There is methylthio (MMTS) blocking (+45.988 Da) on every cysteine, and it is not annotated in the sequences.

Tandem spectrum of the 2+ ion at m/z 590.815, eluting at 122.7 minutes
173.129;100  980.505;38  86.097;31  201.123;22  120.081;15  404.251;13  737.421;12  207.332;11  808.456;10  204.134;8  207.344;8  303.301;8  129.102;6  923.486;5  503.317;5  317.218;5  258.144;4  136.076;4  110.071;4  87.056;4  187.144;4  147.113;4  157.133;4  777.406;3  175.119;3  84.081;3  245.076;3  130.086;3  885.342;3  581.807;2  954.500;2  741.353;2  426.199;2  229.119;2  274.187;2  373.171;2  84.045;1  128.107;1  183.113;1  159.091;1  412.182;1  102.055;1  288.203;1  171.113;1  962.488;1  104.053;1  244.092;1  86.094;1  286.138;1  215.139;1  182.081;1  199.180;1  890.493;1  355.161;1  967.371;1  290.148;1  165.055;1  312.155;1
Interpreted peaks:
  147.11 y1 +K
  204.13 y2 +G
  317.22 y3 +L
  404.25 y4 +S
  503.32 y5 +V
  737.42 y7 +FS
  808.46 y8 +A
  923.49 y9 +D
  980.51 y10 +G
  201.12 b2 +SL
  258.14 b3 +G
  373.17 b4 +D
  129.10 y1-H2O
  130.09 y1-NH3
  962.49 y10-H2O
  183.11 b2-H2O
  355.16 b4-H2O
  426.20 b5-H2O
  173.13 a2
  581.81 p-H2O++
  171.11 int LG
  244.09 int GDA
  286.14 int LGD
  84.08 K-NH3 immonium
  86.10 L/I immonium
  120.08 F immonium
Proposed peptide: SLGDAFSVSLGK (prob. 99%)
Theoretical neutral mass: 1179.6136 Da
Matched intensity: 78%
Bond coverage: 9 of 11
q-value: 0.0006
Source protein: Shugoshin 2A (Sgo2a, Q7TSY8)
Species: Mus musculus
Observed mass: 1179.615 Da
Residues the ladder does not order: S1-L2, F6-S7

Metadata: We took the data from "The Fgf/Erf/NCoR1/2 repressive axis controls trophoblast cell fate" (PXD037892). The sample was sourced from Mus musculus. The sample: strain: TSGFP trophoblast stem cell line; material: trophoblast stem cells; genotype: Tbl1x-3xFlag overexpression; treatment: PD0325901; dose: 3 µM; extract: anti-FLAG co-immunoprecipitation of nuclear extract, on-bead digest; method: Q Exactive HF. The peptides come from proteins digested with trypsin. Precursors were fragmented using HCD.